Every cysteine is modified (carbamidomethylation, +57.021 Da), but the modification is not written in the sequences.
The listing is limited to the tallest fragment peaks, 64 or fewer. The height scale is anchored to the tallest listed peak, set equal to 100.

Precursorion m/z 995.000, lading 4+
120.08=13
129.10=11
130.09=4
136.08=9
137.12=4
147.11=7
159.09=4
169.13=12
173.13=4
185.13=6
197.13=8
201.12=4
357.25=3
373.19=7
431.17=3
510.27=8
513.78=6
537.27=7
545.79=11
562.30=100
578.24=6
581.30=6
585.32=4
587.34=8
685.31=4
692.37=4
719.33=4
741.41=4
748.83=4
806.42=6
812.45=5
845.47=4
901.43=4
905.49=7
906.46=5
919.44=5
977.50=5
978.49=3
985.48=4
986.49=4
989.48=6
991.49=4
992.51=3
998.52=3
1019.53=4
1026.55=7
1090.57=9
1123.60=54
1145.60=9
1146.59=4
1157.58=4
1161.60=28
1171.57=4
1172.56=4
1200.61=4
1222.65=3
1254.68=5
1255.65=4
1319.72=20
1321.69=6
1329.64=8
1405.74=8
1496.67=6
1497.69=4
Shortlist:
#1 PLHSSGINVNAAPFQSMQTVFNMNAPVPPVNEPETLK with an M+1 precursor (confidence 45%)
#2 PLHSSGINVNAAPFQSMQ(deam)TVFNMNAPVPPVNEPETLK (confidence 15%)
#3 PLHSSGINVNAAPFQSMQTVFN(deam)MNAPVPPVNEPETLK (confidence 15%)
#4 PLHSSGINVNAAPFQ(deam)SMQTVFNMNAPVPPVNEPETLK (confidence 10%)
#5 other (confidence 15%)
Annotation for the first candidate: y10²⁺ 562.30 | y10 1123.60 | b12 1161.60 | y12 1319.72 | F immonium 120.08 | internal PV-CO 169.13 | b11²⁺ 545.79 | y1-H2O 129.10 | b11 1090.57 | b14 1405.74 | b10²⁺ 510.27 | internal PV 197.13 | y5 587.34 | y1 147.11 | y9 1026.55 | b9 905.49 | b11-NH3²⁺ 537.27 | internal PFQ 373.19 | y9²⁺ 513.78 | b8 806.42 | b12²⁺ 581.30 | y1-NH3 130.09 | internal TV-CO 173.13 | internal TV 201.12 | b10 1019.53 | b7 692.37 | internal NMNA 431.17 | y18²⁺ 998.52 | y11 1222.65

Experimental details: The analysed material came from Homo sapiens. SILAC (light, medium, heavy) labelled cells pulsed with AHA and chased; newly synthesised proteins enriched, some samples eluted at 125 mM and 500 mM steps; LC-MS/MS on Q Exactive. Sample details: material: cells. Proteolysis: trypsin. Precursor fragmentation: HCD.